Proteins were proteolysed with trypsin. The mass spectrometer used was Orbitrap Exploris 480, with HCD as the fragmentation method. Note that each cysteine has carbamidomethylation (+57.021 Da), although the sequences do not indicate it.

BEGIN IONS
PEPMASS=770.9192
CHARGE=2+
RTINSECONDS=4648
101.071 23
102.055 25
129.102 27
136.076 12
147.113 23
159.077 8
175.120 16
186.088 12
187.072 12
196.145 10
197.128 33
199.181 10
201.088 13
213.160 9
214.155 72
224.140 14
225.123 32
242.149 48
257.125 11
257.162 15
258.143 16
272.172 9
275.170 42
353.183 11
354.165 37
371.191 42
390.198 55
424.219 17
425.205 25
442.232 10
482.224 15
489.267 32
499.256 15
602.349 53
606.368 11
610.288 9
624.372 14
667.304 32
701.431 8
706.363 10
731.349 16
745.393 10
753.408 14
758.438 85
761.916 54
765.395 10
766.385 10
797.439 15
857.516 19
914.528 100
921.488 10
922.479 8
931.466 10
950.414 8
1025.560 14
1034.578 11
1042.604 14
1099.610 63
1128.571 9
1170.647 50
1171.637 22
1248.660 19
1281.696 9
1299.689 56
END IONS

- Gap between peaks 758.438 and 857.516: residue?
  Spacing 99.078 -> valine (V), residue mass 99.068.

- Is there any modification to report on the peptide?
  Modifications to report: none.

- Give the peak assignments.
  147.113,y1
275.170,y2
390.198,y3
489.267,y4
602.349,y5
758.438,y7
857.516,y8
914.528,y9
1099.610,y11
1170.647,y12
1299.689,y13
242.149,b2
371.191,b3
442.232,b4
499.256,b5
129.102,y1-18
257.162,y2-18
258.143,y2-17
1025.560,y10-17
224.140,b2-18
225.123,b2-17
353.183,b3-18
354.165,b3-17
424.219,b4-18
425.205,b4-17
482.224,b5-17
610.288,b6-17
667.304,b7-17
765.395,b8-18
921.488,b10-18
1248.660,b13-18
101.071,a1
214.155,a2
761.916,parent-18^2
186.088,internal GQ
201.088,internal EA
213.160,internal VL
257.125,internal AGQ
102.055,imm E

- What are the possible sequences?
  #1 QLEAGQGVGVLVDQK, 0.99